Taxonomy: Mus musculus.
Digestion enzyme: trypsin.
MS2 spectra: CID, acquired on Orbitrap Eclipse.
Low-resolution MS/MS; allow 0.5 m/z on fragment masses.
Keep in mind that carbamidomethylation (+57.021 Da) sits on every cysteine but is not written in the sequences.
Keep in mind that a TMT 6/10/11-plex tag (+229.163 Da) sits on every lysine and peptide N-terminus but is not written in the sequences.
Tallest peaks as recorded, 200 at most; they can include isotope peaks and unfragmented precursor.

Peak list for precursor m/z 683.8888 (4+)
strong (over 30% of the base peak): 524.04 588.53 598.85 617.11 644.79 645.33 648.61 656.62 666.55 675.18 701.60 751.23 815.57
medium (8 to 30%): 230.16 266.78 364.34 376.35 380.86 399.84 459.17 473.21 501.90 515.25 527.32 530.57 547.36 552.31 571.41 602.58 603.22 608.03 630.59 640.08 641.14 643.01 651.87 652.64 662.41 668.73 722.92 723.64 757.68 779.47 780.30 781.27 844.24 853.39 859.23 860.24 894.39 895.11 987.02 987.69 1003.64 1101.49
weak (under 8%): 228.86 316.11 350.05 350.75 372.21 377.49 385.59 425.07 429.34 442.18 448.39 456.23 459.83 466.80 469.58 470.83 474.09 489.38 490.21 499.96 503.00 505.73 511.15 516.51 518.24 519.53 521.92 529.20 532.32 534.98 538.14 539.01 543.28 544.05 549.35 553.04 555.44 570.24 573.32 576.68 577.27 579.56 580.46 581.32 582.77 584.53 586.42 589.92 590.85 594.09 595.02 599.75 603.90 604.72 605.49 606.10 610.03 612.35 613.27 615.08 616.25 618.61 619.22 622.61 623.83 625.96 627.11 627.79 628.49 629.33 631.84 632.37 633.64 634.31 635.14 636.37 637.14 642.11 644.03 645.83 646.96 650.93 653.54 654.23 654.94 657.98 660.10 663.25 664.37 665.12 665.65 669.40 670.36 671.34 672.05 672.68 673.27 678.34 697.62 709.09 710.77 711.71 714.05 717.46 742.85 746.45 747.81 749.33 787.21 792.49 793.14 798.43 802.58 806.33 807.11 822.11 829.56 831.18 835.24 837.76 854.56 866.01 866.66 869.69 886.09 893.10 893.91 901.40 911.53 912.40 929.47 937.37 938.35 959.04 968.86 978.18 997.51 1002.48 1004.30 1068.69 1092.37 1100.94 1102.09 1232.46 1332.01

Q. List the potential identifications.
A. RIVEAFGTEVLLENGDIDRK, probability 99%

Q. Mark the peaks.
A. 266.78 -> y2^2; 364.34 -> b4^2; 376.35 -> y1; 377.49 -> y1 M+1; 380.86 -> y4^2; 399.84 -> b5^2; 473.21 -> b6^2; 501.90 -> b7^2; 524.04 -> y7^2; 532.32 -> y2; 552.31 -> b8^2; 588.53 -> y8^2; 617.11 -> b9^2; 644.79 -> y9^2; 666.55 -> b10^2; 701.60 -> y10^2; 722.92 -> b11^2; 751.23 -> y11^2; 779.47 -> b12^2; 798.43 -> b5; 815.57 -> y12^2; 844.24 -> b13^2; 894.39 -> y14^2; 987.02 -> b16^2; 1003.64 -> y16^2; 1101.49 -> b18^2

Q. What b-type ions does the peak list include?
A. b4, b5, b6, b7, b8, b9, b10, b11, b12, b13, b16 and b18.